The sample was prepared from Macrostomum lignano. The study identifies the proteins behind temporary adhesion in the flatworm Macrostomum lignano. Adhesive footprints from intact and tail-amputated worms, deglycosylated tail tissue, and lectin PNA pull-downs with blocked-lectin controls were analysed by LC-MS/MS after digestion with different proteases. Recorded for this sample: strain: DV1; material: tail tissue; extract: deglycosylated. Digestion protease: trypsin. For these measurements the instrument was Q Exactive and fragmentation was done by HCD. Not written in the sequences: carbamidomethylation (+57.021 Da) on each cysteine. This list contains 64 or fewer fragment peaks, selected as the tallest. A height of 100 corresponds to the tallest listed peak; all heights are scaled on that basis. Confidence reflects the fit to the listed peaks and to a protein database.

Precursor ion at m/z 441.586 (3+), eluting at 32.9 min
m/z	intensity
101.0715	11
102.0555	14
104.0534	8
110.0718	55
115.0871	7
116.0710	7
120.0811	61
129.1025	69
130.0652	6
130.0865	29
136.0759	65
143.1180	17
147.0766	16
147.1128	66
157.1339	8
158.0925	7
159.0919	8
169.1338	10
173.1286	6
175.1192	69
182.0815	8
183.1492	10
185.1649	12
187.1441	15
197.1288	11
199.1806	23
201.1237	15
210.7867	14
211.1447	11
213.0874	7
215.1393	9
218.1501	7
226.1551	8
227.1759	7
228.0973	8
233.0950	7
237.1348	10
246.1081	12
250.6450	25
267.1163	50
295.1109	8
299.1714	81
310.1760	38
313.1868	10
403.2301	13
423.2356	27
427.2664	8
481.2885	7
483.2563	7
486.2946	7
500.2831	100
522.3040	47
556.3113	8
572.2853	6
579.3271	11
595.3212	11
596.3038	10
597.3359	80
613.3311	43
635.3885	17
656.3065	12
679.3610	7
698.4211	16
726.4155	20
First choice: KGLQEGIPPLDR (0.99)
Modifications: none; Chemical formula: C58H99N17O18; Cleavages seen: 7 of 11; Observed mass: 1321.736 Da
Peak identities:
175.1192	y1
403.2301	y3
500.2831	y4
250.6450	y4^2+
597.3359	y5
299.1714	y5^2+
427.2664	b4
556.3113	b5
613.3311	b6
726.4155	b7
158.0925	y1-17
483.2563	y4-17
579.3271	y5-18
595.3212	b6-18
596.3038	b6-17
698.4211	a7
101.0715	immonium Q
102.0555	immonium E